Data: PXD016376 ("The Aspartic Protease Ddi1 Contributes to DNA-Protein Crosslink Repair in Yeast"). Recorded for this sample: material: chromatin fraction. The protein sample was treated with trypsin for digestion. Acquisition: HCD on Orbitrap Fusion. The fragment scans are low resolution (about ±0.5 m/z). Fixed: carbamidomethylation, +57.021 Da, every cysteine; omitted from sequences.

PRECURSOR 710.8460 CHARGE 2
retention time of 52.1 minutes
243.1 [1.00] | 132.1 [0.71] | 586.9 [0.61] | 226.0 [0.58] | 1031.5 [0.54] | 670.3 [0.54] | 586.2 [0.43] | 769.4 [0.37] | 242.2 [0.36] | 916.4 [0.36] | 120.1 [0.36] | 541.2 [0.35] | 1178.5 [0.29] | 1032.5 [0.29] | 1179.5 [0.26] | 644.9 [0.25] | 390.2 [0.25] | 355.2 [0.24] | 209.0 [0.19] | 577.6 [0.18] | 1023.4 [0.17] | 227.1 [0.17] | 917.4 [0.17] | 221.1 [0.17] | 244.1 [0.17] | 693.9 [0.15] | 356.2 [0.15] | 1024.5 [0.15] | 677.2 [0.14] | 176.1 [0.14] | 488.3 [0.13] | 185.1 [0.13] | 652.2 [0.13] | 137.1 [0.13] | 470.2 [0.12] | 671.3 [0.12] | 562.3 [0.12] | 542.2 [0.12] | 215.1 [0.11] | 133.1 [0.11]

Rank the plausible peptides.
NQFDFVEGEISK(+8) (99%)

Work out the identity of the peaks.
243.1 b2
226.0 b2-NH3
1031.5 y9
670.3 y6
769.4 y7
242.2 y2
916.4 y8
120.1 imm F
541.2 y5
1178.5 y10
1032.5 y9 isotope
644.9 y11-H2O++
390.2 b3
355.2 y3
917.4 y8 isotope
488.3 b4-NH3
652.2 b5
137.1 y1-H2O
671.3 y6 isotope
542.2 y5 isotope
215.1 a2

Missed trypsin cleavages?
No missed cleavages.

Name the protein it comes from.
Glutathione S-transferase 1 (GTT1, P40582), residues 158 to 169.